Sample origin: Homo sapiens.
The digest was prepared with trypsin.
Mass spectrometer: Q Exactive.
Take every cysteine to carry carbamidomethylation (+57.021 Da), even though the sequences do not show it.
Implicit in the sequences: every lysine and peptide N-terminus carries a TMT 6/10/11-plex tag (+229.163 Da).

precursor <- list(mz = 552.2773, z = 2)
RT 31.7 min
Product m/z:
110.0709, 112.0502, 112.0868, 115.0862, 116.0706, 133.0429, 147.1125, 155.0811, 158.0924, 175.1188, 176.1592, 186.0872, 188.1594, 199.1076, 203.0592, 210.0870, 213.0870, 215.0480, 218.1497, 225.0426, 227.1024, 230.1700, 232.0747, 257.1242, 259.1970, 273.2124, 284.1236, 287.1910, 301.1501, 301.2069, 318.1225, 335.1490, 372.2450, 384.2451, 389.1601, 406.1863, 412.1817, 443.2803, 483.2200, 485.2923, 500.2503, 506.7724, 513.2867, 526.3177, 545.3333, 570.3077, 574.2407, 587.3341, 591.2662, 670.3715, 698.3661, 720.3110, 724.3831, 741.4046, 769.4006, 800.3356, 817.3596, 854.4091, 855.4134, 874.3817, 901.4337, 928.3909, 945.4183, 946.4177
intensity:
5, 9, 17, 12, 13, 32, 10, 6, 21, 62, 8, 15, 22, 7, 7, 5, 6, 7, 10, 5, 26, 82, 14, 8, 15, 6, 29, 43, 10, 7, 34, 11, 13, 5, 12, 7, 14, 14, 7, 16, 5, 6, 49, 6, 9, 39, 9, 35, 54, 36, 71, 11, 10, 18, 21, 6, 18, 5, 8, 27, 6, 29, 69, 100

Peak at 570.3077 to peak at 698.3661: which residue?
The gap comes to 128.0584. The residue that fits is glutamine (Q), residue mass 128.0586.

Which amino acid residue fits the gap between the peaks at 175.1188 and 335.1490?
For a gap of 160.0302, the match is cysteine (C) with carbamidomethylation, with residue mass 160.0306.

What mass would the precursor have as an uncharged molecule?
With 1.00728 as the proton mass, (m/z − 1.00728) × 2 = 1102.540 Da.

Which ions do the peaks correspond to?
y1 +R	175.1188
y2 +C	335.1490
y3 +A	406.1863
y5 +GQ	591.2662
y6 +E	720.3110
y7 +P	817.3596
b1 +G	287.1910
b2 +P	384.2451
b3 +E	513.2867
b4 +G	570.3077
b5 +Q	698.3661
b6 +A	769.4006
y1-17	158.0924
y2-17	318.1225
y3-17	389.1601
y5-17	574.2407
y7-17	800.3356
a1	259.1970
a3	485.2923
a5	670.3715
a6	741.4046
internal GQA	257.1242
internal PEG	284.1236
internal PEGQ	412.1817
internal PEGQA	483.2200
Imm-R-17	112.0868
Imm-C(cam)	133.0429
cleaved tag	230.1700

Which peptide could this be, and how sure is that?
GPEGQACR, 0.99